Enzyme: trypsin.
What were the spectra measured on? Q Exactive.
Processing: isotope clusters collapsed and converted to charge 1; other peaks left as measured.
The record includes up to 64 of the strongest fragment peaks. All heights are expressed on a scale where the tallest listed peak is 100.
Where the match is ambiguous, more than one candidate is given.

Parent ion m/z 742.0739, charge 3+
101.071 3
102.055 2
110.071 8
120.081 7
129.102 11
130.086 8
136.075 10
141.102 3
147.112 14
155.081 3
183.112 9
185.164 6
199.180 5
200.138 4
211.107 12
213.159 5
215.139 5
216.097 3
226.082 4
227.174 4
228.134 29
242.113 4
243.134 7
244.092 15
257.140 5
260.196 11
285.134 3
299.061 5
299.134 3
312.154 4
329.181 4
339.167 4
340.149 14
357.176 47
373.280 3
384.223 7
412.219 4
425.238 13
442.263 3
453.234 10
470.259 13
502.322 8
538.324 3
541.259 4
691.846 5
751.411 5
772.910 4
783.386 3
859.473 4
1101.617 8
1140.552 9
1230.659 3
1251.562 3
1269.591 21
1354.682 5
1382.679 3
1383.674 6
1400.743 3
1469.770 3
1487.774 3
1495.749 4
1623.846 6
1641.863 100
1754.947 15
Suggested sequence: LNELLPGSGLEGK(+57.02)ELDEIIK
Match confidence: 70%
Not ruled out: something else (30%)
Observed mass: 2223.200 Da
Peak identities: 147.112 (y1), 260.196 (y2), 373.280 (y3), 502.322 (y4), 859.473 (y7), 1101.617 (y9), 1230.659 (y10), 772.910 (y14++), 1641.863 (y15), 1754.947 (y16), 228.134 (b2), 357.176 (b3), 470.259 (b4), 129.102 (y1-H2O), 130.086 (y1-NH3), 1469.770 (y13-H2O), 1623.846 (y15-H2O), 211.107 (b2-NH3), 339.167 (b3-H2O), 340.149 (b3-NH3), 453.234 (b4-NH3), 200.138 (a2), 329.181 (a3), 442.263 (a4), 155.081 (internal-PG), 199.180 (internal-LL-CO), 215.139 (internal-EL-CO), 216.097 (internal-NE-CO), 226.082 (internal-NE-H2O), 227.174 (internal-LL), 242.113 (internal-PGS), 243.134 (internal-EL), 244.092 (internal-NE), 299.134 (internal-PGSG), 412.219 (internal-PGSGL), 541.259 (internal-PGSGLE), 102.055 (imm E)